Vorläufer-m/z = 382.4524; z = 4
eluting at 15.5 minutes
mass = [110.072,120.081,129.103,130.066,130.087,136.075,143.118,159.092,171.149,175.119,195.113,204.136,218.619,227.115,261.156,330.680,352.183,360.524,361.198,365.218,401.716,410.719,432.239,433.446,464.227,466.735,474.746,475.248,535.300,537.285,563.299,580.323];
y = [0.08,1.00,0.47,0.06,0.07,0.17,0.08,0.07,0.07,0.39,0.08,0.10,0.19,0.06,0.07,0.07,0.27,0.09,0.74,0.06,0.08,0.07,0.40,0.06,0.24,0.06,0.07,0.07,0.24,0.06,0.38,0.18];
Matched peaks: {"120.081": "imm. F", "136.075": "imm. Y", "159.092": "imm. W", "175.119": "y1", "227.115": "b2-NH3", "361.198": "y2", "401.716": "b7-H2O^2+", "410.719": "b7^2+", "432.239": "y3", "464.227": "b4", "474.746": "b8^2+", "475.248": "b8^2+ M+1", "535.300": "a5", "563.299": "b5"}
Interpretation: SRGYVKEQFAWR 99%
Mods: none; Calculated monoisotopic mass: 1525.7790 Da; Error: +1.0 ppm; Bonds covered: 7 of 11; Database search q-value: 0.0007; Precursor neutral mass: 1525.780 Da; Stretches of unproven order: S1-Y4, K6-E7

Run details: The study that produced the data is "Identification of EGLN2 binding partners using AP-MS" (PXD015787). The sample was prepared from Homo sapiens. Conditions of this sample: material: cell lysate GST pull-down; extract: GST affinity purification, tryptic peptides. The digesting enzyme was trypsin. Spectra were recorded on Q Exactive using HCD fragmentation.